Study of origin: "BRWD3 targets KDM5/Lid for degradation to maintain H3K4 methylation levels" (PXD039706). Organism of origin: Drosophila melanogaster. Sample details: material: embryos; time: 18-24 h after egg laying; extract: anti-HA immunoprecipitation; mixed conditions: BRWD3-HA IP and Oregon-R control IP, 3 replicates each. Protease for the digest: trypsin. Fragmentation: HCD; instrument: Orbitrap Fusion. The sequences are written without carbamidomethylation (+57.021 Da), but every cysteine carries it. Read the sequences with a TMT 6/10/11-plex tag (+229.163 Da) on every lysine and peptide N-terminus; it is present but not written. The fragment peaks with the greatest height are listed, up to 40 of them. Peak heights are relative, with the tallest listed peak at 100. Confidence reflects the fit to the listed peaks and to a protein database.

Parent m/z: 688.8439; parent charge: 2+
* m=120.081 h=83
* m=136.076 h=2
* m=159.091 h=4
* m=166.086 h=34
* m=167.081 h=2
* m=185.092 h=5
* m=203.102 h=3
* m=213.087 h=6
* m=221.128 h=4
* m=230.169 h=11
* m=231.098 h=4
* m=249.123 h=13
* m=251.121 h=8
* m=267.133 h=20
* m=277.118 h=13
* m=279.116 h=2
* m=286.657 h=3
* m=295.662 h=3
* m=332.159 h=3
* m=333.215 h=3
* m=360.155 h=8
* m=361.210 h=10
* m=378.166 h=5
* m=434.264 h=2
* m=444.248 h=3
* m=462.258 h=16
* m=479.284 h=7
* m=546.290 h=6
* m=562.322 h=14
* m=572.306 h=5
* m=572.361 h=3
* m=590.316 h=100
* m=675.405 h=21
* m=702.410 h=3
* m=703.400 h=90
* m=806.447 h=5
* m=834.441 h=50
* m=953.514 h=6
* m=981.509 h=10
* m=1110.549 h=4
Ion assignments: 166.086 [y1 +F] | 267.133 [y2 +T] | 361.210 [b1 +M] | 462.258 [b2 +T] | 590.316 [b3 +Q] | 703.400 [b4 +I] | 834.441 [b5 +M] | 981.509 [b6 +F] | 1110.549 [b7 +E] | 249.123 [y2-H2O] | 378.166 [y3-H2O] | 444.248 [b2-H2O] | 572.306 [b3-H2O] | 333.215 [a1] | 434.264 [a2] | 562.322 [a3] | 675.405 [a4] | 806.447 [a5] | 953.514 [a6] | 203.102 [internal ET-CO] | 213.087 [internal ET-H2O] | 231.098 [internal ET] | 251.121 [internal MF-CO] | 277.118 [internal FE] | 279.116 [internal MF] | 120.081 [immonium F] | 230.169 [whole tag]
Call: MTQIMFETF
Confidence: 99%
Modified residues: only the fixed ones
Chemical formula: C60[13C]4H98N11[15N]O17S2
Precursor error: +1.0 ppm
Cleavages seen: 8 of 8
Residues the ladder does not order: none